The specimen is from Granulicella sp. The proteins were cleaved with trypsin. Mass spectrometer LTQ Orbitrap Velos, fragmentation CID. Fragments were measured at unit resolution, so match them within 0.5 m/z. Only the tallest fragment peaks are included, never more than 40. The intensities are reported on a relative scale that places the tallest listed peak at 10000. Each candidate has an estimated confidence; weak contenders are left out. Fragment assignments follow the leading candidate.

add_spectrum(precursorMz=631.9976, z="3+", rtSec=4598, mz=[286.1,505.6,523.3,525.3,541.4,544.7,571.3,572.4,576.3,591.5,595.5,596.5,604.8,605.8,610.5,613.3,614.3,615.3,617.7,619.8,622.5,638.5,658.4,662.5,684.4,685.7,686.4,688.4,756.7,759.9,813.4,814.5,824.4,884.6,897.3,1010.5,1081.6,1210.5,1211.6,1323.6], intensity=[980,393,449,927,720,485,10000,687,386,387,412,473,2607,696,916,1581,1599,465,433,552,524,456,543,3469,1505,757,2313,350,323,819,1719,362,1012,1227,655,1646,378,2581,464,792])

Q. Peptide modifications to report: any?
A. No reportable modification.

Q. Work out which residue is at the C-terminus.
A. Arginine [R].

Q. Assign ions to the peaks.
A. 286.1: y5++, 523.3: b4, 541.4: b10++, 571.3: y5, 572.4: y5 iso1, 576.3: y11++, 604.8: y12++, 658.4: a5, 662.5: b12++, 684.4: y6, 686.4: b5 or y13++, 759.9: y14++, 813.4: y7, 814.5: y7 iso1, 824.4: y15++, 884.6: y8, 897.3: b8, 1010.5: b9, 1081.6: b10, 1210.5: b11, 1211.6: b11 iso1, 1323.6: b12

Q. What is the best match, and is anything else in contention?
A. FVEFYGPGIAELPLADR (secure, 99%)

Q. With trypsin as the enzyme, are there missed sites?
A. Missed sites: 0.

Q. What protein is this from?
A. Aconitate hydratase A (GRAN_1958, A0A4Q0T8Z7, Granulicella sibirica), residues 289 to 305.